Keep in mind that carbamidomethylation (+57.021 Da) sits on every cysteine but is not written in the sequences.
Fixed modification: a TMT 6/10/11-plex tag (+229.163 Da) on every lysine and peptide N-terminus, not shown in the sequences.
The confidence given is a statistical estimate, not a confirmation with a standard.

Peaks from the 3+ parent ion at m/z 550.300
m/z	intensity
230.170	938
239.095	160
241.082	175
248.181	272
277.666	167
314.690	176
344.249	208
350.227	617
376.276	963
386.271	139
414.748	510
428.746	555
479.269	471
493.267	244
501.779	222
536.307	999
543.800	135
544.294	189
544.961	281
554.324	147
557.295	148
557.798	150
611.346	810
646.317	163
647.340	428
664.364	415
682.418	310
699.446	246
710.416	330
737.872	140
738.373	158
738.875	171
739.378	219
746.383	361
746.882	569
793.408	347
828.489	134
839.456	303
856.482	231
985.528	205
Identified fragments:
- y1 +K, 376.276
- y2 +C, 536.307
- y3 +Q, 664.364
- y4 +E, 793.408
- b1 +R, 386.271
- b4^2 +QGG, 314.690
- b6 +VE, 856.482
- b6^2, 428.746
- b7 +E, 985.528
- b7^2, 493.267
- b8^2 +Q, 557.295
- y3-NH3, 647.340
- b3-NH3, 554.324
- b3-NH3^2, 277.666
- b4-NH3, 611.346
- b5-NH3, 710.416
- b6-NH3, 839.456
- a6, 828.489
- precursor-H2O^3, 544.294
- whole tag, 230.170
- b8^2 isotope, 557.798
ID: RQGGVEEQCK
Estimated probability: 0.99
Modified residues: only the fixed ones; Theoretical neutral mass: 1647.8768 Da; Share of listed intensity explained: 60%; Bond coverage: 6 of 9; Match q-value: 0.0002; Measured neutral mass: 1647.878 Da

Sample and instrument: Material from Homo sapiens was analysed. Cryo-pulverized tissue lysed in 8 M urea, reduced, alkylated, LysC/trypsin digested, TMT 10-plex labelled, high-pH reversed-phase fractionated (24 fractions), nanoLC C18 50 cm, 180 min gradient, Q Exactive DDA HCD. Peptides were generated by digestion with trypsin. Instrument = Q Exactive; fragmentation = HCD.